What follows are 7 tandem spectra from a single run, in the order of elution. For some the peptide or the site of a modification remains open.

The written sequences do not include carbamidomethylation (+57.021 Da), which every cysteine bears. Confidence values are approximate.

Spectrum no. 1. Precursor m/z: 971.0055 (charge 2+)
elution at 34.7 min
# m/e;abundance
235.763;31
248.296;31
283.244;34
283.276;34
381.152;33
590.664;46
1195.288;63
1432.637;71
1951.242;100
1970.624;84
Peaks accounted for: 381.152 b3 +HDQ
Shortlist:
  HDQPMISFK[+42.0106]LREEIR (35%)
  another sequence or form (65%)

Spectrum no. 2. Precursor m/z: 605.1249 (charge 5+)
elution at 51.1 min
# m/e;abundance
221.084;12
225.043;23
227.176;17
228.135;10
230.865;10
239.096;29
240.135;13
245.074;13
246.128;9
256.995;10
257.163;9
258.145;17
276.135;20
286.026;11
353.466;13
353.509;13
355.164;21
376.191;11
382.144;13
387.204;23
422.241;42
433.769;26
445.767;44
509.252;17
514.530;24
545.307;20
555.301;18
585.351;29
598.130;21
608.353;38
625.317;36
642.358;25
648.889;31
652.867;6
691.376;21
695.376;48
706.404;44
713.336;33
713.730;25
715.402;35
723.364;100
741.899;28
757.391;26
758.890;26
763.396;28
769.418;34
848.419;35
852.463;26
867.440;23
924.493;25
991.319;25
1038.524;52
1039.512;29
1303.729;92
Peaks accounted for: 422.241 y3 +FQK; 608.353 y5 +SV; 695.376 y6 +S; 227.176 b2 +LL; 642.358 b6; 648.889 b12^2; 706.404 b13^2 +D; 713.730 b19^3; 257.163 y2-H2O; 258.145 y2-NH3
Shortlist:
  LLSRGDKINSLVDQTDRLNTSSSVFQK (90%)
Error: -0.3 ppm
Backbone bonds with an ion: 8 of 26
Taxon: Candida albicans

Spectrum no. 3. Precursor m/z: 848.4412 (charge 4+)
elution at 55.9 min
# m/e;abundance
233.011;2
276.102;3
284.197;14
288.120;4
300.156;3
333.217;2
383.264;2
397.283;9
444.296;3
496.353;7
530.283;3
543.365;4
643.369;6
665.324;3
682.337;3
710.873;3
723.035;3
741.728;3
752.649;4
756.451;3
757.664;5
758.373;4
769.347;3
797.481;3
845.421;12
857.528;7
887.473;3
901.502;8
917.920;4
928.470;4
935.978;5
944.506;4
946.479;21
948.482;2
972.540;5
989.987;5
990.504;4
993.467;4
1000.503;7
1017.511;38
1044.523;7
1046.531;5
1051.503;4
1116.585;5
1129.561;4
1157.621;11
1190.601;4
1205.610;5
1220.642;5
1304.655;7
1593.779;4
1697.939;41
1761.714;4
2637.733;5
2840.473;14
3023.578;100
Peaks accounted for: 530.283 y4; 643.369 y5 +L; 845.421 y7 +SD; 946.479 y8 +T; 1017.511 y9 +A; 1116.585 y10 +V; 1304.655 y12 +ST; 284.197 b3 +AVI; 397.283 b4 +L; 496.353 b5 +V; 797.481 b8 +VSD; 928.470 y8-H2O; 1000.503 y9-NH3; 1129.561 b22-NH3^2
Shortlist:
  AVILVVSDDKKDTPSTTGMQSTVATSDLFAHR (90%)
Error: +6.5 ppm
Backbone bonds with an ion: 11 of 31
Taxon: Candida albicans

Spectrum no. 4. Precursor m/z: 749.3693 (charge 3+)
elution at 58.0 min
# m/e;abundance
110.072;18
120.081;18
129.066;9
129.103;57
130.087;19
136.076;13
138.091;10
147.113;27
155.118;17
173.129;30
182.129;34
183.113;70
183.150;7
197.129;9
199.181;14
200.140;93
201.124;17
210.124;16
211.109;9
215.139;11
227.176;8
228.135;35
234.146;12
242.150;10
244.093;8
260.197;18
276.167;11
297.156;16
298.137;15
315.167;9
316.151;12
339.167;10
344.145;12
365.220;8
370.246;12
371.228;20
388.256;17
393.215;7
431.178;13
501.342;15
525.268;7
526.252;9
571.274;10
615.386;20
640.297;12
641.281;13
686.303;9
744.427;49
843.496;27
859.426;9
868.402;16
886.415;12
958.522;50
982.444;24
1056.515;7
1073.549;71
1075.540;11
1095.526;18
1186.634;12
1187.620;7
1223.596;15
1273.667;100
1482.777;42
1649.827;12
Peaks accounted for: no assignments
Shortlist: unidentified

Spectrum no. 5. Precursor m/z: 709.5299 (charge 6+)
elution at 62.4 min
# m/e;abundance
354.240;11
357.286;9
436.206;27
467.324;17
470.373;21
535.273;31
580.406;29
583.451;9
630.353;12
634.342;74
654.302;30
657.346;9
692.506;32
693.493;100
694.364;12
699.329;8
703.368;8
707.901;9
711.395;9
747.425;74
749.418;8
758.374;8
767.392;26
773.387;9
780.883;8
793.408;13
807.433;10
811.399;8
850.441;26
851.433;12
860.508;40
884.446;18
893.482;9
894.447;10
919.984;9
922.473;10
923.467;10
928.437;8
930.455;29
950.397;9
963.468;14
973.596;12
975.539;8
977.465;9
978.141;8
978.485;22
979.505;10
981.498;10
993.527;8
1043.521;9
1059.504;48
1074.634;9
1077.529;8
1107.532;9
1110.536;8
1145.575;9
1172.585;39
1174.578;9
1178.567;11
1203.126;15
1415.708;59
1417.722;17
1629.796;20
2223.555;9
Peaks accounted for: 436.206 y4; 535.273 y5 +V; 634.342 y6 +V; 747.425 y7 +I; 860.508 y8 +L; 973.596 y9 +L; 1074.634 y10 +T; 981.498 y27^3; 773.387 b20^3; 707.901 y13-H2O^2
Shortlist:
  VFNETDKEFLSNAEPKPIEEEASKSDDKTLLIVVSSDK (60%)
  another sequence or form (40%)

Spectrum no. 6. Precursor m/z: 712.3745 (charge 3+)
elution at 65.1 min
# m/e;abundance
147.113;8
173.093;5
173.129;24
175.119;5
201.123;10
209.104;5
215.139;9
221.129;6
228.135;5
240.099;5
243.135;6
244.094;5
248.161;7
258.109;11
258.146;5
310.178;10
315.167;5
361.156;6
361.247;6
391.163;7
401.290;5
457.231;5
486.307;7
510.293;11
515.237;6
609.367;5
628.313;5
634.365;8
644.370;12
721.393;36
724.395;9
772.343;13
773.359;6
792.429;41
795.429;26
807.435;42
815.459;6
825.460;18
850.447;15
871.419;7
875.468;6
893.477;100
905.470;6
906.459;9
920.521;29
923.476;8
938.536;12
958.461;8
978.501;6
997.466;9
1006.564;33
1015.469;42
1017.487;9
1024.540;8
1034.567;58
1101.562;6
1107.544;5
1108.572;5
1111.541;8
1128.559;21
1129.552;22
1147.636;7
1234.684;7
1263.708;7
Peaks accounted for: no assignments
Shortlist: no reliable match
Several fragments fit a peptide of similar m/z: TSSINLYQDLLR/2 at m/z 711.88, with 175.119 y1; 401.290 y3; 644.370 y5; 807.435 y6; 920.521 y7; 1034.567 y8; 1234.684 y10

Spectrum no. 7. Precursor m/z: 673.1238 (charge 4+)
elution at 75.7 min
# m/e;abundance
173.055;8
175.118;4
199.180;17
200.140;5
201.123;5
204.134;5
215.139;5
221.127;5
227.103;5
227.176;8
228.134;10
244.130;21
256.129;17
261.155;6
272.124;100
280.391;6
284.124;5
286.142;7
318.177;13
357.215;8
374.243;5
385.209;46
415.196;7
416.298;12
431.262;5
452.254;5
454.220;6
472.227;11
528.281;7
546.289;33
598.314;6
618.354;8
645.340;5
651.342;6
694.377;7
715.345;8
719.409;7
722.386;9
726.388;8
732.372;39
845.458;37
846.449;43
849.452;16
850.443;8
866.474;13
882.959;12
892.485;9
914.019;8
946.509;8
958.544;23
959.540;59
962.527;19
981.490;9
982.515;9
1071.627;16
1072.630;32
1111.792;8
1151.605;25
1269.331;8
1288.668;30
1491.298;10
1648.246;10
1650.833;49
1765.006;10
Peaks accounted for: no assignments
Shortlist: unknown

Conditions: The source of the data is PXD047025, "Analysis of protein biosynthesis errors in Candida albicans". Taxonomy: Candida albicans. Experimental condition: strain: T0; genotype: wild type; material: cells; medium: YPD; time: exponential phase (OD 1.0-1.5). Digestion: trypsin. What were the spectra measured on? Q Exactive.